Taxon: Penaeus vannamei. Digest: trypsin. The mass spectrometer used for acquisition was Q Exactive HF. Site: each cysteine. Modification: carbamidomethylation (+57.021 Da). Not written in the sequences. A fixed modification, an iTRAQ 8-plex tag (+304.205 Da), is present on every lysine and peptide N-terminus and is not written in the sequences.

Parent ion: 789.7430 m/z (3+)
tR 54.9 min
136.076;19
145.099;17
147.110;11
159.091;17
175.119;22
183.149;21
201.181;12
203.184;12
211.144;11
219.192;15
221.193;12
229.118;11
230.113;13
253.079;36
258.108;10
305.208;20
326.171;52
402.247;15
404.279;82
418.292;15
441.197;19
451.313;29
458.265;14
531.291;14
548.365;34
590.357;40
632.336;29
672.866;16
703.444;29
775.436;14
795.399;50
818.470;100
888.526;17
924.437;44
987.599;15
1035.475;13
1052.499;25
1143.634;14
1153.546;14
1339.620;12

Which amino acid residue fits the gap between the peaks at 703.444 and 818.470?
Difference 115.026, in line with aspartate (D) (residue mass 115.027).

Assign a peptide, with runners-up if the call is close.
1) VWIDPLDATQEYTENLR (99%)

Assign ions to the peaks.
immonium Y (136.08); immonium W (159.09); y1 (175.12); int PL-CO (183.15); int PL (211.14); int ID (229.12); int TQ (230.11); int QE (258.11); int IDP (326.17); y3 (402.25); b1 (404.28); int DPLD (441.20); y4 (531.29); b2 (590.36); y5 (632.34); b3 (703.44); y6 (795.40); b4 (818.47); y7 (924.44); y8-NH3 (1035.48); y8 (1052.50); b7 (1143.63); y9 (1153.55); y11 (1339.62)